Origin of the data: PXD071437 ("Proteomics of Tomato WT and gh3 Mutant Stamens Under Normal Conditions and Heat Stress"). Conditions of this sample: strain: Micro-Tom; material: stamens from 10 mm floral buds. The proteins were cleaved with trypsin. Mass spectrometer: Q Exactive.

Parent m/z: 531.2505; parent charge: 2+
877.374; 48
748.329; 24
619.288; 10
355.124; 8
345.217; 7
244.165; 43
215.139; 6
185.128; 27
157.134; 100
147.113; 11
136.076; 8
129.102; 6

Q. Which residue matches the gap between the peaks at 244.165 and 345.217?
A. Difference 101.052, in line with threonine (T) (residue mass 101.048).

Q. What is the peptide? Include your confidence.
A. ALEENC(cam)TPK
Certainty: secure

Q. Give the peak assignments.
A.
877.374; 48 [y7]
748.329; 24 [y6]
619.288; 10 [y5]
355.124; 8 [?]
345.217; 7 [y3]
244.165; 43 [y2]
215.139; 6 [?]
185.128; 27 [b2]
157.134; 100 [a2]
147.113; 11 [y1]
136.076; 8 [?]
129.102; 6 [y1-H2O]

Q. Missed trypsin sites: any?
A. Count: 0.